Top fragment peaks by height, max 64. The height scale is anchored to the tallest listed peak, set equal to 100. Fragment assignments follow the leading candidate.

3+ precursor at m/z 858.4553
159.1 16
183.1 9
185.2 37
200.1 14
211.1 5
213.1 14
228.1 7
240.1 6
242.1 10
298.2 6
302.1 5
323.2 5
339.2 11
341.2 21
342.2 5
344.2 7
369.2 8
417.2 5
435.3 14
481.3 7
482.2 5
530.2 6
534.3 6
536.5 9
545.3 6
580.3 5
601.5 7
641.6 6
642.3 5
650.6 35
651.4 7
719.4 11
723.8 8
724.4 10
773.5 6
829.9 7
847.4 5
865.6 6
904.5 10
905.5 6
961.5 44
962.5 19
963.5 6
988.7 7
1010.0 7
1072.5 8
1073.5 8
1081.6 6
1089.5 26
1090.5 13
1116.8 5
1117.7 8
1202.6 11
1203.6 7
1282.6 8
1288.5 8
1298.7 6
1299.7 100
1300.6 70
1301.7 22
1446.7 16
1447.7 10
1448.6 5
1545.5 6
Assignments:
298.2	y(2) +LR(+10.01)
435.3	y(3) +H
534.3	y(4) +V
719.4	y(6) +GQ
847.4	y(7) +Q
904.5	y(8) +G
961.5	y(9) +G
1089.5	y(10) +Q
1202.6	y(11) +L
1299.7	y(12) +P
650.6	y(12)(2+)
1446.7	y(13) +F
723.8	y(13)(2+)
988.7	y(17)(2+)
1081.6	y(19)(2+) +SV
213.1	b(2) +VL
341.2	b(3) +Q
417.2	y(3)-H2O
1282.6	y(12)-NH3
865.6	y(15)-H2O(2+)
323.2	b(3)-H2O
580.3	b(6)-H2O
185.2	y(1) or a(2)
159.1	imm W
905.5	y(8) iso1
962.5	y(9) iso1
1090.5	y(10) iso1
1203.6	y(11) iso1
1300.6	y(12) iso1
1447.7	y(13) iso1
Top hit: VLQASVLDDWFPLQGGQGQVHLR(+10.01)
Probability correct: 99%
Also possible: none
Calculated monoisotopic mass: 2572.3426 Da
Share of listed intensity explained: 68%
Protein: Extended synaptotagmin-1 (ESYT1, Q9BSJ8)
Position in protein: 423-445
Species: Homo sapiens
Observed mass: 2572.344 Da
Residues whose order the peaks leave open: V1-L2, S5-V6, L7-W10, G18-Q19, L22-R23

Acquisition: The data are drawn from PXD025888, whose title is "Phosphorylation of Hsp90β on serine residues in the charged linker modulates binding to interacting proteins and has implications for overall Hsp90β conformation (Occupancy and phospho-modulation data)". Biological source: Homo sapiens. The measurements were made on Orbitrap Fusion. Expect fragment mass errors of up to 0.5 m/z.